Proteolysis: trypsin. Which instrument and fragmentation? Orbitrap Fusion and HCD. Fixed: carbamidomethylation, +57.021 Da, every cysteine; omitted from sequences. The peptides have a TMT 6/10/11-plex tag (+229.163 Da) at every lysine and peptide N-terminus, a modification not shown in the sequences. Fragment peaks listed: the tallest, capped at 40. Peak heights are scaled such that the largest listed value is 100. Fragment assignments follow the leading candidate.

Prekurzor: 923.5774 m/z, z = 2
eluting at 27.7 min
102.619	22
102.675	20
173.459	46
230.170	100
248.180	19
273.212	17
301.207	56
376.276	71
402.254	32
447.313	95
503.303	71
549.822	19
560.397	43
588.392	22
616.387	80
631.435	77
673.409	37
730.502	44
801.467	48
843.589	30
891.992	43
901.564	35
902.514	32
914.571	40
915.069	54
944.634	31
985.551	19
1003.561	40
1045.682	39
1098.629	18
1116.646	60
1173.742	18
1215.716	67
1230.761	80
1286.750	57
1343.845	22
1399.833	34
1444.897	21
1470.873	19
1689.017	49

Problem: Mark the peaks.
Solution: y1 (376.28); y2 (447.31); y3 (560.40); y4 (631.44); y5 (730.50); y6 (843.59); y7 (944.63); y8 (1045.68); y9 (1173.74); y10 (1230.76); y11 (1343.85); y12 (1444.90); b1 (301.21); b2 (402.25); b3 (503.30); b4 (616.39); b5 (673.41); b6 (801.47); b7 (902.51); b8 (1003.56); b9 (1116.65); b10 (1215.72); b11 (1286.75); b12 (1399.83); b13 (1470.87); b8-H2O (985.55); b9-H2O (1098.63); a1 (273.21); a4 (588.39); precursor-H2O++ (914.57); precursor-NH3++ (915.07); whole tag (230.17)

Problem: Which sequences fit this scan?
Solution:
1. ATTIGQTTLVAIAK (0.99)

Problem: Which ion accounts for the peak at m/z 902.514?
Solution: Peak at m/z 902.514, assigned b7: the first 7 residues (ATTIGQT), charge 1+.

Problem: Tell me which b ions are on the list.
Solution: b1, b2, b3, b4, b5, b6, b7, b8, b9, b10, b11, b12 and b13.